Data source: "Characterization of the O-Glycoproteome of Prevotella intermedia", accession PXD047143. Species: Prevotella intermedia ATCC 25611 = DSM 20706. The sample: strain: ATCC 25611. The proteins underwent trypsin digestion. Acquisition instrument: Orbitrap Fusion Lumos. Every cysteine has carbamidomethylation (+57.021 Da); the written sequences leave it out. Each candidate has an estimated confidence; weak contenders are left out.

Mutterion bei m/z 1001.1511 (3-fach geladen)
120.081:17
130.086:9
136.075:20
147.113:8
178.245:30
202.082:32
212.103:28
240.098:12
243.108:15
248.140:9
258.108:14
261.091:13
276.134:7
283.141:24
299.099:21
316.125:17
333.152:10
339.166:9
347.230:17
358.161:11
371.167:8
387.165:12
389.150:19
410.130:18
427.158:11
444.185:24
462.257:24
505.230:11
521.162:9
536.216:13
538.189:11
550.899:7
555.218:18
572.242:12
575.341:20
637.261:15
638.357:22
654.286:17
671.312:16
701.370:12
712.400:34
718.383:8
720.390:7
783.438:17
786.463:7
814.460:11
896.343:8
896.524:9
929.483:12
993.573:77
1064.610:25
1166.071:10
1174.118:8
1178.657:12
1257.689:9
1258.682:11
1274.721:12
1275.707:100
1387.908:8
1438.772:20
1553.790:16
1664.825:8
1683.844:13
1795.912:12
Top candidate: SNNQQVMEQFLEDYPNAPLAHIN[Deamidated]SIK
Confidence in the match: very high
Monoisotopic mass: 3000.4287 Da
Precursor error: +0.9 ppm
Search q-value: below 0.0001
Measured neutral mass: 3000.431 Da
Explained peaks: 120.08 is imm F, 130.09 is y1-NH3, 136.08 is imm Y, 147.11 is y1, 202.08 is b2, 212.10 is PN internal, 240.10 is EQ-H2O internal, 243.11 is NQ internal, 248.14 is QF-CO internal, 258.11 is EQ internal, 261.09 is ME internal, 276.13 is QF internal, 283.14 is PNA internal, 299.10 is b3-NH3, 316.13 is b3, 347.23 is y3, 358.16 is LED internal, 371.17 is NQQ internal, 389.15 is MEQ internal, 427.16 is b4-NH3, 444.19 is b4, 462.26 is y4, 505.23 is FLED internal, 536.22 is MEQF internal, 555.22 is b5-NH3, 572.24 is b5, 575.34 is y5, 638.36 is y12++, 654.29 is b6-NH3, 671.31 is b6, 712.40 is y6, 783.44 is y7, 896.52 is y8, 993.57 is y9, 1064.61 is y10, 1166.07 is y20++, 1178.66 is y11, 1257.69 is y12-H2O, 1258.68 is y12-NH3, 1275.71 is y12, 1438.77 is y13, 1553.79 is y14, 1664.83 is y15-H2O, 1795.91 is y16